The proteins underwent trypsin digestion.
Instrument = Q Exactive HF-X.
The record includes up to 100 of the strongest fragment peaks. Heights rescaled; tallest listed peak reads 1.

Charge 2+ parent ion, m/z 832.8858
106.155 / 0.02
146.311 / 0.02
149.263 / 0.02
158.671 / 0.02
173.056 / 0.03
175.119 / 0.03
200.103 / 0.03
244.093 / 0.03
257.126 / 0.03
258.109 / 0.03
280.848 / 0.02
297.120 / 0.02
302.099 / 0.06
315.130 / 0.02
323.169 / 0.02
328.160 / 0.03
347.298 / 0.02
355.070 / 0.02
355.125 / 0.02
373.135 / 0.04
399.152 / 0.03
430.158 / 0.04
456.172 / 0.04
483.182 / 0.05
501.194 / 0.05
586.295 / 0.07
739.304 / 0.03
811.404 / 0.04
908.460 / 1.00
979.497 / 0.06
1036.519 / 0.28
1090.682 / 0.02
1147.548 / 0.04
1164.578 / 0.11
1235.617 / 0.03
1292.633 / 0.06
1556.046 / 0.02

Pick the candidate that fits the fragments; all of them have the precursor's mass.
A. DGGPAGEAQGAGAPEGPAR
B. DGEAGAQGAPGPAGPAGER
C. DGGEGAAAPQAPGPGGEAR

B, DGEAGAQGAPGPAGPAGER.

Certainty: high
Assignments:
  175.119 y1
  586.295 y6
  811.404 y9
  908.460 y10
  979.497 y11
  1036.519 y12
  1164.578 y13
  1235.617 y14
  1292.633 y15
  173.056 b2
  302.099 b3
  373.135 b4
  430.158 b5
  501.194 b6
  1147.548 y13-NH3
  355.125 b4-H2O
  483.182 b6-H2O
  739.304 b9-H2O
  200.103 int(AQ)
  257.126 int(GAQ)
  258.109 int(GEA)
  315.130 int(GEAG)
  328.160 int(AGAQ)